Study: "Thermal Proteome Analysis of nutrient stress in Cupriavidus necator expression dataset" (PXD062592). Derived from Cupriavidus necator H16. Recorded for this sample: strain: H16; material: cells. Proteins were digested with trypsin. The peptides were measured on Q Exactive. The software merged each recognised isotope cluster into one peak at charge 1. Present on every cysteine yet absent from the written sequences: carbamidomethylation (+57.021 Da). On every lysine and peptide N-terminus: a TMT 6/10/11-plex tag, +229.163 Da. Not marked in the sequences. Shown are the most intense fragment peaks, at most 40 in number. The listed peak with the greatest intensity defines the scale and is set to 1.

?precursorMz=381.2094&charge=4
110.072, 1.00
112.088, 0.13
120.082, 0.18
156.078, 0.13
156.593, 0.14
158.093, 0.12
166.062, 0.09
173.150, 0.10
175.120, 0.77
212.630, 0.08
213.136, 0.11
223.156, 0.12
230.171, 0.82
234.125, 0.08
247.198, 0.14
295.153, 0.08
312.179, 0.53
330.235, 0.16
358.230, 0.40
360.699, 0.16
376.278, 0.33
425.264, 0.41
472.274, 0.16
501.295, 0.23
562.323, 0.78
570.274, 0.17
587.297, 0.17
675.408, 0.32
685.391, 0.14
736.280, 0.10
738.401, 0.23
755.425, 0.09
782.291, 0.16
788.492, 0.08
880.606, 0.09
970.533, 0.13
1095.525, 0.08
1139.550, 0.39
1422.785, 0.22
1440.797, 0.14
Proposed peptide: QNDM[Oxidation]ILHLHR [0.99]
Elemental formula: C62[13C]4H109N20[15N]O18S
Calculated monoisotopic mass: 1520.8085 Da
Precursor error: +0.0 ppm
Bonds covered: 9 of 9
Observed mass: 1520.808 Da
Stretches of unproven order: none
Peak labels: 110.072: immonium H, 112.088: immonium R-NH3, 156.593: y2++, 158.093: y1-NH3, 175.120: y1, 213.136: y3++, 230.171: cleaved tag, 295.153: y2-NH3, 312.179: y2, 330.235: a1, 358.230: b1, 425.264: y3, 472.274: b2, 501.295: LHLH internal, 562.323: y4, 570.274: b3-NH3, 587.297: b3, 675.408: y5, 788.492: y6